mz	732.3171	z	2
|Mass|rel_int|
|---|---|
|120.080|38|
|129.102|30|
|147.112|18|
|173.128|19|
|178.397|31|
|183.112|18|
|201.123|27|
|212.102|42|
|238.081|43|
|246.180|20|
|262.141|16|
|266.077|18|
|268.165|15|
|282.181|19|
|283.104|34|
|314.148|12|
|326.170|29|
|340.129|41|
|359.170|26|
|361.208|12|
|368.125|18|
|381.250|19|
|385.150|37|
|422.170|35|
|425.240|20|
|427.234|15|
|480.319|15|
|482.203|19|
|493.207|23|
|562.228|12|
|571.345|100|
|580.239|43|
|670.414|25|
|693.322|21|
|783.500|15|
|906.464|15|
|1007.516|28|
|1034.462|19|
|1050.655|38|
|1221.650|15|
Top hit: ENFPNFLSAC(cam)DK and a sodium ion in place of a proton (+21.982 Da), position not fixed by the fragments
Confidence: fairly confident, 90%
Matched peaks: 120.080 = F immonium, 129.102 = y1-H2O, 147.112 = y1, 238.081 = a2, 262.141 = y2, 266.077 = b2, 359.170 = internal-NFP, 385.150 = a3, 422.170 = y3, 493.207 = y4, 562.228 = y5-H2O, 580.239 = y5, 693.322 = y6, 1034.462 = y9-NH3

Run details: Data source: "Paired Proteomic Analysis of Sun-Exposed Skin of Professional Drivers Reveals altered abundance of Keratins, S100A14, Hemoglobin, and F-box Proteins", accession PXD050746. The sample is from Homo sapiens. The sample: material: facial skin (microdermabrasion sample). Digestion was done with trypsin. Measured on Orbitrap Fusion Lumos (HCD).